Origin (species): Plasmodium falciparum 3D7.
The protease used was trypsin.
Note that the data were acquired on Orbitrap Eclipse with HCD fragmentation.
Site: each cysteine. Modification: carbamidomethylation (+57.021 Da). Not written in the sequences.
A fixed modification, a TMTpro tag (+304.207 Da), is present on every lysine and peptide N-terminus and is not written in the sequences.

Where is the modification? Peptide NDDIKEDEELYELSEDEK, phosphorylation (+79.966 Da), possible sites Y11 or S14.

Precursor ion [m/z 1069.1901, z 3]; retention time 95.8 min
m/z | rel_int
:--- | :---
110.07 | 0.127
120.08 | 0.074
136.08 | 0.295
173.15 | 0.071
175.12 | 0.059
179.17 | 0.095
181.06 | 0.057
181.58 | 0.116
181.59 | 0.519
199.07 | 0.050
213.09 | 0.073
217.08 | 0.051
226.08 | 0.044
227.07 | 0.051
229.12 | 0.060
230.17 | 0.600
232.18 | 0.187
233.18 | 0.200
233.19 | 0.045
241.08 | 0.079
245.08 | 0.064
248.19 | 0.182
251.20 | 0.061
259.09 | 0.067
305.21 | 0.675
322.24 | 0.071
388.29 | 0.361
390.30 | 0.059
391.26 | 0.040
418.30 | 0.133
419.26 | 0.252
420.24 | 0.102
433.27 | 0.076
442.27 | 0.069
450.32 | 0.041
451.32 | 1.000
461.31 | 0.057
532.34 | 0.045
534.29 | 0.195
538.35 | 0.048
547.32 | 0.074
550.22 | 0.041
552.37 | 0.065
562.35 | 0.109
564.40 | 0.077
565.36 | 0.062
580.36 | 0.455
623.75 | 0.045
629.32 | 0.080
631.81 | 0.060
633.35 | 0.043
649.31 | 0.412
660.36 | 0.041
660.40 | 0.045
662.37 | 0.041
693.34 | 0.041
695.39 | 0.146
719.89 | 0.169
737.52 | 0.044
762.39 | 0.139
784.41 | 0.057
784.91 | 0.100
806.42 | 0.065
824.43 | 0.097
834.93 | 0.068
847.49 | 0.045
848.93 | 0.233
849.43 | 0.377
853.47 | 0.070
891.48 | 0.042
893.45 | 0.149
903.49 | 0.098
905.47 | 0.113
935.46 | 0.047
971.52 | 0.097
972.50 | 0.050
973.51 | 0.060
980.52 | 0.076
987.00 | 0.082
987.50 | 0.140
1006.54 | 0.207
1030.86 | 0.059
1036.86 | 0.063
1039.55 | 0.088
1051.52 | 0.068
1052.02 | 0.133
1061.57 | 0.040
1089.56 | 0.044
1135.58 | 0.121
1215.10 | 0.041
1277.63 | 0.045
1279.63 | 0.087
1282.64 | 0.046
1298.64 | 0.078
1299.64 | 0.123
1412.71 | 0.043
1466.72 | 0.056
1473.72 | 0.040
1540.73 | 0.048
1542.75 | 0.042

The signal assigned to b11^2 at 987.00 and b12^2 at 1051.52 is compatible with S14 and not with Y11. NDDIKEDEELYELS(+79.97)EDEK, modified at S14.

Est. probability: 99%
Matched peaks:
y1 451.32
intact tag 305.21
y2 580.36
b3 649.31
b9^2 iso1 849.43
Imm-Y 136.08
b1 419.26
b9^2 848.93
y6-H3PO4 1006.54
b2 534.29
b7^2 719.89
y5-H3PO4 893.45
y3 695.39
b11^2 iso1 987.50
b4 762.39
b12^2 iso1 1052.02
y8-H3PO4 iso1 1299.64
y7-H3PO4 1135.58
b10^2 905.47
y2-H2O 562.35
b8^2 iso1 784.91
y4 824.43
b11^2 987.00
y8-H3PO4 1298.64
b12^2 1051.52
y4-H2O 806.42
b8^2 784.41
b6^2 662.37
a1 391.26